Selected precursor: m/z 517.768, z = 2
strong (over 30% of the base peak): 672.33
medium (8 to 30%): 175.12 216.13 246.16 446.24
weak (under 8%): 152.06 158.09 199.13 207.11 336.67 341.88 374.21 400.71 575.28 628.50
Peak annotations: 158.09 (y1-NH3+), 175.12 (y1+), 207.11 (a2+), 216.13 (SK internal), 246.16 (y2+), 336.67 (y6++), 446.24 (y4+), 575.28 (y5+), 672.33 (y6+)
Candidate sequences:
1. FSKPEAEAR | 0.99
Mods: none
Chemical formula: C45H71N13O15
Cleavages seen: 5 of 8
Source protein: Peptide/nickel/opine uptake family ABC transporter, ATP-binding protein (SPO2998, Q5LP52)
Precursor neutral mass: 1033.521 Da
Order not shown by the fragments: F1-K3, A6-E7

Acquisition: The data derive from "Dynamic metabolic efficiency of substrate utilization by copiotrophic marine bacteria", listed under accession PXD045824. The study covers Alteromonas macleodii and Ruegeria pomeroyi DSS-3. Experimental condition: strain: DSS-3; material: cells; medium: acetate. The proteins underwent trypsin digestion. Instrument used: Orbitrap Fusion.